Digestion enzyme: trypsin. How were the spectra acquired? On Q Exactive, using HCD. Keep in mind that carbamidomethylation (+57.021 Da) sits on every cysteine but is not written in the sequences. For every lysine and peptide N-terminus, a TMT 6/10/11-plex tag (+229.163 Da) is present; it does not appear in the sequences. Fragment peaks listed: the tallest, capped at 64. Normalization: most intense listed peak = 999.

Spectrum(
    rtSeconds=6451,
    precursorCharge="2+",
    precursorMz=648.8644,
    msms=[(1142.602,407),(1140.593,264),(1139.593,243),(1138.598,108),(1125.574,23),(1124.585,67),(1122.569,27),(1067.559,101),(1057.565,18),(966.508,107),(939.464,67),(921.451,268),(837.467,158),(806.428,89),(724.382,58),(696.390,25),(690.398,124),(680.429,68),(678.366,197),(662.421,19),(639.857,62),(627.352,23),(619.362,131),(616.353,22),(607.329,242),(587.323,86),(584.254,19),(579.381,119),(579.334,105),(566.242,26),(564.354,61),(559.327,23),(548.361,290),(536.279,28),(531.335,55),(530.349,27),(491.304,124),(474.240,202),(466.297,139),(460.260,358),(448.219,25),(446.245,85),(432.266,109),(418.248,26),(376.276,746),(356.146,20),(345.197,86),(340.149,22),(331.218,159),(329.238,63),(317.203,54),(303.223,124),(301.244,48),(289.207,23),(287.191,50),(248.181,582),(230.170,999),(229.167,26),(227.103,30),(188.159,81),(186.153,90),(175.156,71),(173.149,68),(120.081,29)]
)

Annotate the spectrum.
230.170: tag ion, 376.276: y1, 460.260: b2, 921.451: b6, 607.329: b3, 678.366: b4, 331.218: b1, 837.467: y5, 619.362: y3, 303.223: a1, 690.398: y4, 491.304: y2, 432.266: a2, 966.508: y6, 579.334: a3, 806.428: b5, 639.857: parent-H2O²⁺, 120.081: imm(F)

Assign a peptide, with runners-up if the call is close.
TEFAQDK - 99%

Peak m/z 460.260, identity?
It is b2 at m/z 460.260: the first 2 residues (TE), charge 1+.

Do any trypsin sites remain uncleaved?
Zero missed sites.

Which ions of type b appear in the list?
b1, b2, b3, b4, b5 and b6.

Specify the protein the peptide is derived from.
tRNA (adenine(58)-N(1))-methyltransferase non-catalytic subunit TRM6 (TRMT6, Q9UJA5), residues 139 to 145.